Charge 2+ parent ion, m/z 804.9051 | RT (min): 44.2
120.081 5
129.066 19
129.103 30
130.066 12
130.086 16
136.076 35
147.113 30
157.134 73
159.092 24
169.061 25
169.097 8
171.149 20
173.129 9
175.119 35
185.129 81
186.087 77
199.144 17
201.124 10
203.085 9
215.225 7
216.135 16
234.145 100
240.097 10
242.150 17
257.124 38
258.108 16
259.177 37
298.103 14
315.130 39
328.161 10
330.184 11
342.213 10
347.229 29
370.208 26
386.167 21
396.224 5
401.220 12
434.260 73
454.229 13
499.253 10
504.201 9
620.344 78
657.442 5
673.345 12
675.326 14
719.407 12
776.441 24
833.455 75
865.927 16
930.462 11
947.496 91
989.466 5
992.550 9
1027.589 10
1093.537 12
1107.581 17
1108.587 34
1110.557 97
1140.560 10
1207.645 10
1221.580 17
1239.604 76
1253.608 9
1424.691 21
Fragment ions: 129.066 = int AG; 129.103 = y1-18; 130.086 = y1-17; 136.076 = imm. Y; 147.113 = y1; 157.134 = a2; 159.092 = imm. W; 173.129 = int SI-28; 185.129 = b2; 186.087 = int GQ; 201.124 = int SI; 216.135 = y2-18; 234.145 = y2; 240.097 = int QE-18; 242.150 = b3; 257.124 = int AGQ; 258.108 = int QE; 315.130 = int GQE; 328.161 = int NGGV; 342.213 = a4; 347.229 = y3; 370.208 = b4; 386.167 = int AGQE; 434.260 = y4; 499.253 = b5; 620.344 = y5; 675.326 = y12-18^2; 719.407 = y6; 776.441 = y7; 833.455 = y8; 930.462 = y9-17; 947.496 = y9; 989.466 = b10; 1093.537 = y10-17; 1110.557 = y10; 1221.580 = y11-18; 1239.604 = y11; 1424.691 = y13
Putative peptide: LAGQEYNGGVWSISK
Chance of being right: 99%
Molecular formula: C72H109N19O23; Precursor error: +0.8 ppm; Share of listed intensity explained: 78%; Bonds covered: 13 of 14; Observed mass: 1607.796 Da

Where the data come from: The sample material stems from Frankia alni ACN14a. Recorded for this sample: strain: ACN14a. Digestion was done with trypsin. The measurements were made on Q Exactive.